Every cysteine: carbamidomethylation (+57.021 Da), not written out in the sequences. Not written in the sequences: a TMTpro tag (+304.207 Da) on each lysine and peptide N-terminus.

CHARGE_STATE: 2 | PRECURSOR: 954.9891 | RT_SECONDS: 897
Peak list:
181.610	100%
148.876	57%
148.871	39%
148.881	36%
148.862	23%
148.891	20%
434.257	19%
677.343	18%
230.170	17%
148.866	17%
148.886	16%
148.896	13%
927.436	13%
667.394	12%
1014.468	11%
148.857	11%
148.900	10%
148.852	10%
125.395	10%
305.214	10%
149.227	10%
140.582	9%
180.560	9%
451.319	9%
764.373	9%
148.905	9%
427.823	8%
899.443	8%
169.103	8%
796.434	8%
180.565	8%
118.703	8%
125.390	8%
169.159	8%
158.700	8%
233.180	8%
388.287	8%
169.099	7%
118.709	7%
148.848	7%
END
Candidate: EQDSYSVESEK
Reliability: very high
Formula: C69[13C]14H131N15[15N]4O31 | Share of listed intensity explained: 19%
Labelled peaks: whole tag = 305.214; b1 = 434.257; y1 = 451.319; y3 = 667.394; b3 = 677.343; b4 = 764.373; y4 = 796.434; a5 = 899.443; b5 = 927.436; b6 = 1014.468

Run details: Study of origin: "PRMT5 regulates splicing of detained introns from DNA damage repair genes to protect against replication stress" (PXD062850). Species: Homo sapiens. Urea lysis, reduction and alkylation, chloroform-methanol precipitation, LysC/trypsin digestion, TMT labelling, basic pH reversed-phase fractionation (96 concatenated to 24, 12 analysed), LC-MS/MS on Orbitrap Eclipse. Conditions of this sample: material: Merkel cell carcinoma cells. The digest was prepared with trypsin. The spectra come from Orbitrap Eclipse, and fragmentation was by HCD.